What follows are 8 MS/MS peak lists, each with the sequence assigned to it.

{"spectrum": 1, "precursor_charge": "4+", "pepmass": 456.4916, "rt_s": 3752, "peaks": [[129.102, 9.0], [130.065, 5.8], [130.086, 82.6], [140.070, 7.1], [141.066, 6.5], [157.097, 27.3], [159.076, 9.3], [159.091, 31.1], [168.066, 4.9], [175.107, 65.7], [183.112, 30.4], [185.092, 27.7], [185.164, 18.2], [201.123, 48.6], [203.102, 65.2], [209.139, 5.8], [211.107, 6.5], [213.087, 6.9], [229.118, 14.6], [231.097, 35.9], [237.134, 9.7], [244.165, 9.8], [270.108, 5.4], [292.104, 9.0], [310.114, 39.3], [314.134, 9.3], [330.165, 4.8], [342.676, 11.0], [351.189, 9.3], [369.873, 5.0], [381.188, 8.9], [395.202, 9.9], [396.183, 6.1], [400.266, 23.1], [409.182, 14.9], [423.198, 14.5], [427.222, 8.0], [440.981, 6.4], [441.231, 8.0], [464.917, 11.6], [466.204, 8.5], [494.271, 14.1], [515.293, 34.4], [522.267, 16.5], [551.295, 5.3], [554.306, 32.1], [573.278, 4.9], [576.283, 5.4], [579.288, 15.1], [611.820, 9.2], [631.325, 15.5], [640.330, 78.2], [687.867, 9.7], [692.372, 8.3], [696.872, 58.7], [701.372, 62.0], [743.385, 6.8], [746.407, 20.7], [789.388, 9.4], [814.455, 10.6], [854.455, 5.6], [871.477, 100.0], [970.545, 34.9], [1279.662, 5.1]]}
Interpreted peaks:
| m/z | ion |
|---|---|
| 244.165 | y2 |
| 400.266 | y3 |
| 515.293 | y4 |
| 701.372 | y5 |
| 351.189 | y5^2 |
| 814.455 | y6 |
| 871.477 | y7 |
| 970.545 | y8 |
| 554.306 | y9^2 |
| 369.873 | y9^3 |
| 611.820 | y10^2 |
| 1279.662 | y11 |
| 640.330 | y11^2 |
| 427.222 | y11^3 |
| 696.872 | y12^2 |
| 464.917 | y12^3 |
| 746.407 | y13^2 |
| 203.102 | b2 |
| 129.102 | y1-H2O |
| 130.086 | y1-NH3 |
| 342.676 | y5-NH3^2 |
| 854.455 | y7-NH3 |
| 631.325 | y11-H2O^2 |
| 687.867 | y12-H2O^2 |
| 185.092 | b2-H2O |
| 314.134 | b3-H2O |
| 175.107 | a2 |
| 157.097 | internal VG |
| 201.123 | internal EV-CO |
| 209.139 | internal HV-CO |
| 211.107 | internal EV-H2O |
| 213.087 | internal TE-H2O |
| 229.118 | internal EV |
| 231.097 | internal TE |
| 237.134 | internal HV |
| 310.114 | internal GDH |
| 330.165 | internal TEV |
| 409.182 | internal GDHV |
| 423.198 | internal IGDH |
| 159.091 | imm W |
Peptide call: TTEVIGDHVGIWDRPK
Assignment confidence: 99%

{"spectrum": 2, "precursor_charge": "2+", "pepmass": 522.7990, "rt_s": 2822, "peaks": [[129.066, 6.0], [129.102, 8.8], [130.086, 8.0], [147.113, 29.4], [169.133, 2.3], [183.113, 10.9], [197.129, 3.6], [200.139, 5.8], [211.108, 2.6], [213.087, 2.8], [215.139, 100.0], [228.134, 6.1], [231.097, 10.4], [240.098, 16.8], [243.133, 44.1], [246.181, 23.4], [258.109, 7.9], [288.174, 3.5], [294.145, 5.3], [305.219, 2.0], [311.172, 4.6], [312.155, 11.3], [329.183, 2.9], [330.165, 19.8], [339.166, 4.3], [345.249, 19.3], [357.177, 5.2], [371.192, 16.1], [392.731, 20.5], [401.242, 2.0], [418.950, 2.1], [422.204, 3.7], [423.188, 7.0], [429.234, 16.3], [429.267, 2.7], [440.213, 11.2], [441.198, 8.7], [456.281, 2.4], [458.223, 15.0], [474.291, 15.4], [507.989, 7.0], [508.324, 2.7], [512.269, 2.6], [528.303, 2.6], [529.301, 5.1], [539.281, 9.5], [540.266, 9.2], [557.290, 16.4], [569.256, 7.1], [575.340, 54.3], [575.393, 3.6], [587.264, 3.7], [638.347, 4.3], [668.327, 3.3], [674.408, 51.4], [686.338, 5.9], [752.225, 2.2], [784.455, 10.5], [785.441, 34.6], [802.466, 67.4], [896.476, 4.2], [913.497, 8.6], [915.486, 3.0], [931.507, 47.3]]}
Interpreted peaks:
| m/z | ion |
|---|---|
| 147.113 | y1 |
| 246.181 | y2 |
| 345.249 | y3 |
| 474.291 | y4 |
| 575.340 | y5 |
| 288.174 | y5^2 |
| 674.408 | y6 |
| 802.466 | y7 |
| 931.507 | y8 |
| 243.133 | b2 |
| 371.192 | b3 |
| 129.102 | y1-H2O |
| 130.086 | y1-NH3 |
| 456.281 | y4-H2O |
| 784.455 | y7-H2O |
| 785.441 | y7-NH3 |
| 392.731 | y7-H2O^2 |
| 913.497 | y8-H2O |
| 215.139 | a2 |
| 200.139 | internal QV-CO |
| 213.087 | internal TE-H2O |
| 228.134 | internal QV |
| 231.097 | internal TE |
| 240.098 | internal EQ-H2O |
| 258.109 | internal EQ |
| 311.172 | internal QVT-H2O |
| 312.155 | internal VTE-H2O |
| 329.183 | internal QVT |
| 330.165 | internal VTE |
| 339.166 | internal EQV-H2O |
| 357.177 | internal EQV |
| 429.234 | internal VTEV |
| 458.223 | internal EQVT |
Peptide call: IEQVTEVVK
Assignment confidence: 99%

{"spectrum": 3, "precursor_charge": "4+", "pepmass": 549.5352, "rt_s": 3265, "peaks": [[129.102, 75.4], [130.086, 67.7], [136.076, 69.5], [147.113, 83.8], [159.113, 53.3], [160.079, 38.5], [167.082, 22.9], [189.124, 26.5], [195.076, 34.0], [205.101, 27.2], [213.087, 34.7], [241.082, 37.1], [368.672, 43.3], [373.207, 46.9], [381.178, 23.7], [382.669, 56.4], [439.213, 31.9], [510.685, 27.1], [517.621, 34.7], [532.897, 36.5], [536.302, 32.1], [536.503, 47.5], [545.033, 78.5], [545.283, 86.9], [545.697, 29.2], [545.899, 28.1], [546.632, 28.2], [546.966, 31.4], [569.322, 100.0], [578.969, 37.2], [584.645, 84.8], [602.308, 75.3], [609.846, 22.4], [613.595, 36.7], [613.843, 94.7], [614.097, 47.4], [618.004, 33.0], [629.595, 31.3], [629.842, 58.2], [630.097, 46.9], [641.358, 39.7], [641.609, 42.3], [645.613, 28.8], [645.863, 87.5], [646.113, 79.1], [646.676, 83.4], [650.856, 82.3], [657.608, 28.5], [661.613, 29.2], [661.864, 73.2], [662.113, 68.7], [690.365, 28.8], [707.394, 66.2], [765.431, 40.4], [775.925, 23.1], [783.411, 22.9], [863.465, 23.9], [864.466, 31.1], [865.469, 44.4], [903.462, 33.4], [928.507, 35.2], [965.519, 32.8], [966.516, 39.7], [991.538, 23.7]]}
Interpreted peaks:
| m/z | ion |
|---|---|
| 147.113 | y1 |
| 373.207 | y3 |
| 569.322 | y10^2 |
| 650.856 | y11^2 |
| 707.394 | y12^2 |
| 775.925 | y13^2 |
| 517.621 | y13^3 |
| 546.632 | y14^3 |
| 584.645 | y15^3 |
| 646.676 | y17^3 |
| 129.102 | y1-H2O |
| 130.086 | y1-NH3 |
| 241.082 | b2-NH3 |
| 382.669 | b7-H2O^2 |
| 439.213 | b8-H2O^2 |
| 903.462 | b16-NH3^2 |
| 545.033 | parent-H2O^4 |
| 545.283 | parent-NH3^4 |
| 136.076 | imm Y |
| 546.966 | y14^3 iso1 |
Peptide call: QESVNSHIYPAIRNVNPEK
Assignment confidence: 99%

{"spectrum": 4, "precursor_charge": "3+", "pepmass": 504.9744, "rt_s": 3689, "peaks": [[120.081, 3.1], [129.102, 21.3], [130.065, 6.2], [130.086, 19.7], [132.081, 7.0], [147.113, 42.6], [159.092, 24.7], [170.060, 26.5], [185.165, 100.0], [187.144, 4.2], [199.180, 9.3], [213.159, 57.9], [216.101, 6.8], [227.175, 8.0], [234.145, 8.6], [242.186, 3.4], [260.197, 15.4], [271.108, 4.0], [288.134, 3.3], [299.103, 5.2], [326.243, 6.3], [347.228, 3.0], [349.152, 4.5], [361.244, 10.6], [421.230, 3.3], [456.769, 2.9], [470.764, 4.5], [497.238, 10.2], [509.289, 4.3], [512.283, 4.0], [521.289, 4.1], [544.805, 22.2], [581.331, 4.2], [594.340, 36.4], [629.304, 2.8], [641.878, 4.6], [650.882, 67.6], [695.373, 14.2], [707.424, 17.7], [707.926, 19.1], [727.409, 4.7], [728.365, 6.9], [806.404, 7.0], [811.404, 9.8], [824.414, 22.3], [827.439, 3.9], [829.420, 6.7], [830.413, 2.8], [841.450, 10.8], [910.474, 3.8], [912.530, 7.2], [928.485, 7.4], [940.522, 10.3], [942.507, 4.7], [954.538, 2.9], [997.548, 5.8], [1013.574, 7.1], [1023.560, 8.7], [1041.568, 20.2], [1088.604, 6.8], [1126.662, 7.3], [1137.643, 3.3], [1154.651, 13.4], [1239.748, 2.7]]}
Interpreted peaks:
| m/z | ion |
|---|---|
| 147.113 | y1 |
| 260.197 | y2 |
| 361.244 | y3 |
| 509.289 | y9^2 |
| 1088.604 | y10 |
| 544.805 | y10^2 |
| 594.340 | y11^2 |
| 650.882 | y12^2 |
| 707.424 | y13^2 |
| 213.159 | b2 |
| 326.243 | b3 |
| 129.102 | y1-H2O |
| 130.086 | y1-NH3 |
| 242.186 | y2-H2O |
| 641.878 | y12-H2O^2 |
| 185.165 | a2 |
| 199.180 | internal LL-CO |
| 227.175 | internal LL |
| 707.926 | y13^2 iso1 |
Peptide call: VLLVAARSENVTIK
Assignment confidence: 99%

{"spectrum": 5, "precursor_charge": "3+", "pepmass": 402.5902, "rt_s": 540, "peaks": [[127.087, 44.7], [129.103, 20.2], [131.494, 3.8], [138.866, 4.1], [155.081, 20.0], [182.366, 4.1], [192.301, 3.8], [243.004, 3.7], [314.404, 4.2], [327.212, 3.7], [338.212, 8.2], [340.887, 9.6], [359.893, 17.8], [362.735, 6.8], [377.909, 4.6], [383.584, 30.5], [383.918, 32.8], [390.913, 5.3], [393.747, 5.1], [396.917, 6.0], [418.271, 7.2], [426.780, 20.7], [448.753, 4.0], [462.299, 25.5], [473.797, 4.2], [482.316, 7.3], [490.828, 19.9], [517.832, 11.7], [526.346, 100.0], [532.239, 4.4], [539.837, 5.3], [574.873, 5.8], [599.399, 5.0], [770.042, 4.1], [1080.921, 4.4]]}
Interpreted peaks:
| m/z | ion |
|---|---|
| 599.399 | y5 |
| 426.780 | y7^2 |
| 490.828 | y8^2 |
| 526.346 | y9^2 |
| 574.873 | y10^2 |
| 383.584 | y10^3 |
| 155.081 | b2 |
| 129.103 | y1-H2O |
| 418.271 | y7-NH3^2 |
| 482.316 | y8-NH3^2 |
| 517.832 | y9-NH3^2 |
| 127.087 | a2 |
| 396.917 | parent-NH3^3 |
| 383.918 | y10^3 iso1 |
Peptide call: GPAKPRKPRAK
Assignment confidence: 99%

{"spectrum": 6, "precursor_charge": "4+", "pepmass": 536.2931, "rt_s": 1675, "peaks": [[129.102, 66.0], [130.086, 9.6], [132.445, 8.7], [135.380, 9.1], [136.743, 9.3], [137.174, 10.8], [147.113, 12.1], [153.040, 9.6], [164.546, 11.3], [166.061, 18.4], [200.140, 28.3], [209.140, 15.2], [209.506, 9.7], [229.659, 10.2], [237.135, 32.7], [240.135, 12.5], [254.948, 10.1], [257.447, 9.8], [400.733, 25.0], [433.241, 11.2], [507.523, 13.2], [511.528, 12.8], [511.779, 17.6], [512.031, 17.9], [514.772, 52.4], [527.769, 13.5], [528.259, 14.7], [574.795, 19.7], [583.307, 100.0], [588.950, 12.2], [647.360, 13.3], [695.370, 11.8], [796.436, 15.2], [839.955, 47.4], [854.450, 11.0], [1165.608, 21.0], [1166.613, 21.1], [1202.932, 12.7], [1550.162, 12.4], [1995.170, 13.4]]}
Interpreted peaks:
| m/z | ion |
|---|---|
| 147.113 | y1 |
| 796.436 | y6 |
| 1165.608 | y10 |
| 583.307 | y10^2 |
| 647.360 | y11^2 |
| 839.955 | y15^2 |
| 511.528 | y18^4 |
| 237.135 | b2 |
| 129.102 | y1-H2O |
| 130.086 | y1-NH3 |
| 574.795 | y10-NH3^2 |
| 209.140 | a2 |
| 511.779 | y18^4 iso1 |
| 512.031 | y18^4 iso2 |
| 1166.613 | y10 iso1 |
Peptide call: VHNLSGIQKPGSQHRINEK
Assignment confidence: 90%

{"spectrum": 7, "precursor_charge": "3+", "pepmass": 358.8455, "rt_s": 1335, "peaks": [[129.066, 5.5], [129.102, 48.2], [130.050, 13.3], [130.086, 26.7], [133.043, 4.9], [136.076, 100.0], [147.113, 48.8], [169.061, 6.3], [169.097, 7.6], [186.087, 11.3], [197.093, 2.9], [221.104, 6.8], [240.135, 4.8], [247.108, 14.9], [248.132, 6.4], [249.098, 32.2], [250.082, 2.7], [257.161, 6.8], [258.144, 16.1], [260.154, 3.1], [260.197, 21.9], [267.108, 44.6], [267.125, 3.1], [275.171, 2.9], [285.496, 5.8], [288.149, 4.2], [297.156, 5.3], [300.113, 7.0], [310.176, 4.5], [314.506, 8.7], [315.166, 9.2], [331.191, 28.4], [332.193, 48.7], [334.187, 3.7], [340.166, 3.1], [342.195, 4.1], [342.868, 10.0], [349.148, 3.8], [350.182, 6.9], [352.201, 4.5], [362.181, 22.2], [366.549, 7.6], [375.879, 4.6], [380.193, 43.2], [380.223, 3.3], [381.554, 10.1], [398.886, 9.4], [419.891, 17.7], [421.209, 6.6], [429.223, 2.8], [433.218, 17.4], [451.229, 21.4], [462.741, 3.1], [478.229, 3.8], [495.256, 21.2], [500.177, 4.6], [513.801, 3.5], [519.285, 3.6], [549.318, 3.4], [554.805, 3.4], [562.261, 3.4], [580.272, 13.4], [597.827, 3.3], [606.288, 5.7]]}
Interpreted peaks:
| m/z | ion |
|---|---|
| 147.113 | y1 |
| 275.171 | y2 |
| 332.193 | y3 |
| 495.256 | y4 |
| 248.132 | y4^2 |
| 267.108 | b2 |
| 380.193 | b3 |
| 451.229 | b4 |
| 580.272 | b5 |
| 129.102 | y1-H2O |
| 130.086 | y1-NH3 |
| 257.161 | y2-H2O |
| 258.144 | y2-NH3 |
| 315.166 | y3-NH3 |
| 478.229 | y4-NH3 |
| 606.288 | y5-H2O |
| 249.098 | b2-H2O |
| 362.181 | b3-H2O |
| 433.218 | b4-H2O |
| 562.261 | b5-H2O |
| 352.201 | a3 |
| 186.087 | internal GQ |
| 349.148 | internal YGQ |
| 136.076 | imm Y |
Peptide call: EHLAEYGQK
Assignment confidence: 99%

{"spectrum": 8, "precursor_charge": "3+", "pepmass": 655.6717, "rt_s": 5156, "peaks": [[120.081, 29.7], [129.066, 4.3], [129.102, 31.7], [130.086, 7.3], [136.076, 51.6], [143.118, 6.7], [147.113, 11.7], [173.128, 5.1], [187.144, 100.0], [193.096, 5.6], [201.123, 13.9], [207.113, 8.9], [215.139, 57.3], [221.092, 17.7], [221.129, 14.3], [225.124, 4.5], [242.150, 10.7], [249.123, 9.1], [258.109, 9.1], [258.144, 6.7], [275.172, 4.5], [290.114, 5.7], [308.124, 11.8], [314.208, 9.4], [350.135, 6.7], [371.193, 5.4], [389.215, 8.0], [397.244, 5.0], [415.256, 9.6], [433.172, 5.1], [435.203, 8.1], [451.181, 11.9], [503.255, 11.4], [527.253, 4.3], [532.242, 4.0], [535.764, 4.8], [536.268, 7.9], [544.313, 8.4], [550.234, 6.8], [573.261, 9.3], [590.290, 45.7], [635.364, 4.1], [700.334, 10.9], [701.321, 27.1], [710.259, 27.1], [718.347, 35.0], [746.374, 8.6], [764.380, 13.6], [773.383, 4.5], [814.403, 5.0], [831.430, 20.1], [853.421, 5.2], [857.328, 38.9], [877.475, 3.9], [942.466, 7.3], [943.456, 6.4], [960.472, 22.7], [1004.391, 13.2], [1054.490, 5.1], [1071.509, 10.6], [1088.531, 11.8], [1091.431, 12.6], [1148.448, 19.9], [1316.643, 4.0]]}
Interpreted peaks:
| m/z | ion |
|---|---|
| 147.113 | y1 |
| 275.172 | y2 |
| 389.215 | y3 |
| 503.255 | y4 |
| 590.290 | y5 |
| 718.347 | y6 |
| 831.430 | y7 |
| 960.472 | y8 |
| 1088.531 | y9 |
| 1316.643 | y11 |
| 215.139 | b2 |
| 314.208 | b3 |
| 415.256 | b4 |
| 764.380 | b7 |
| 877.475 | b8 |
| 129.102 | y1-H2O |
| 130.086 | y1-NH3 |
| 258.144 | y2-NH3 |
| 573.261 | y5-NH3 |
| 700.334 | y6-H2O |
| 701.321 | y6-NH3 |
| 814.403 | y7-NH3 |
| 942.466 | y8-H2O |
| 943.456 | y8-NH3 |
| 1071.509 | y9-NH3 |
| 535.764 | y9-H2O^2 |
| 397.244 | b4-H2O |
| 544.313 | b5-H2O |
| 746.374 | b7-H2O |
| 187.144 | a2 |
| 173.128 | internal VT-CO |
| 201.123 | internal VT |
| 221.129 | internal TF-CO |
| 242.150 | internal IQ |
| 249.123 | internal TF |
| 258.109 | internal QE |
| 350.135 | internal FSD |
| 371.193 | internal IQE |
| 451.181 | internal TFSD |
| 120.081 | imm F |
Peptide call: TLVTFSDIQELQSNNQK
Assignment confidence: 99%

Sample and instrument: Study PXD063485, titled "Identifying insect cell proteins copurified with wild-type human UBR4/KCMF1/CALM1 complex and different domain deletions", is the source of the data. Sample source (organism): Trichoplusia ni. Conditions of this sample: strain: High Five cells; material: purified recombinant human UBR4/KCMF1/CALM1 complex with copurified insect proteins; extract: HisTrap affinity and size-exclusion purification. Protein digestion was performed with trypsin. Recorded with HCD fragmentation (instrument: Orbitrap Exploris 480).